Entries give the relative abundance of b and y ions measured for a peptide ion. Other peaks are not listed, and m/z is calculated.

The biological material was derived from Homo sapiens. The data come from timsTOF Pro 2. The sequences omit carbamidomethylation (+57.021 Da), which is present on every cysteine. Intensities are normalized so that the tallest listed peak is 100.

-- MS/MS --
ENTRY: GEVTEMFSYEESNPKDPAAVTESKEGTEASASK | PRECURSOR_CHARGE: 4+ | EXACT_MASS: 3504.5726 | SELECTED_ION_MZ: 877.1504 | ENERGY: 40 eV
#M/Z,height,label
1389.5515,31,b12+
1324.6227,41,y13+
1173.4769,55,b10+
1102.5375,53,y22++
1094.5323,59,y11+
1059.0215,47,y21++
881.3710,33,b8+
879.4054,100,y9+
794.3389,52,b7+
750.3629,20,y8+
662.8150,70,y13++
647.2705,50,b6+
547.7698,65,y11++
516.2300,62,b5+
463.2511,51,y5+
387.1874,37,b4+
347.1743,42,y7++
286.1397,95,b3+

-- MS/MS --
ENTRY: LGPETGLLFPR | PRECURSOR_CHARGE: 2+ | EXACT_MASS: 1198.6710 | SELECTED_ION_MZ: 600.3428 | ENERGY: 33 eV
#M/Z,height,label
1086.5942,37,y10+
1029.5728,50,y9+
932.5200,63,y8+
803.4774,30,y7+
781.4454,35,b8+
702.4297,60,y6+
668.3614,35,b7+
645.4083,69,y5+
532.3242,100,y4+
498.2558,26,b5+
419.2401,71,y3+

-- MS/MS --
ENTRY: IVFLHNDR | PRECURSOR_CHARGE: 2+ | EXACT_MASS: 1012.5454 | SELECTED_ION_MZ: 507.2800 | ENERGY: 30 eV
#M/Z,height,label
900.4686,50,y7+
839.4410,36,b7+
801.4002,86,y6+
654.3318,100,y5+
541.2477,83,y4+
404.1888,60,y3+
360.2282,61,b3+
213.1598,50,b2+

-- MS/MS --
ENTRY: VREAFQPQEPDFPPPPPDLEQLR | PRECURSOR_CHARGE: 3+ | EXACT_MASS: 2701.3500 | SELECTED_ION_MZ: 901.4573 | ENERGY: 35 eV
#M/Z,height,label
1444.6855,58,b12+
1258.6790,62,y11+
1161.6262,44,y10+
1085.5375,46,b9+
1064.5735,45,y9+
967.5208,79,y8+
731.3835,72,b6+
629.8431,100,y11++
532.7904,84,y9++

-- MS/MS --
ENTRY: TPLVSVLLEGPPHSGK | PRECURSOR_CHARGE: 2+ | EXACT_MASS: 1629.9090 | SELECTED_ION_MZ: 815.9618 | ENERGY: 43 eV
#M/Z,height,label
1432.8158,19,y14+
1319.7318,28,y13+
1220.6633,100,y12+
1133.6313,37,y11+
1034.5629,64,y10+
1009.5928,56,b10+
952.5714,49,b9+
921.4789,67,y9+
823.5287,29,b8+
808.3948,54,y8+
710.4447,39,b7+
679.3522,80,y7+
622.3307,47,y6+
597.3607,47,b6+
525.2780,45,y5+
498.2922,65,b5+
411.2602,70,b4+
312.1918,62,b3+
291.1663,34,y3+

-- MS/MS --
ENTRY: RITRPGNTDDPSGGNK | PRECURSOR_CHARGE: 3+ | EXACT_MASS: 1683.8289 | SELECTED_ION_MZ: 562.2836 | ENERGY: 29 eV
#M/Z,height,label
1126.5599,43,b10+
890.3850,48,y9+
789.3373,37,y8+
769.8690,26,b15++
712.8475,57,b14++
674.3104,57,y7+
563.7836,100,b10++
559.2834,43,y6+
506.2701,44,b9++
318.1772,41,y3+

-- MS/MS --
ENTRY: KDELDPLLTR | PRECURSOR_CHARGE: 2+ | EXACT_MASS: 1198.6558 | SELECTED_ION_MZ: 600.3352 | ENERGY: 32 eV
#M/Z,height,label
1071.5681,66,y9+
956.5411,28,y8+
924.5037,69,b8+
827.4985,52,y7+
714.4145,14,y6+
601.2828,83,b5+
599.3875,98,y5+
373.1718,100,b3+
276.1666,69,y2+
244.1292,49,b2+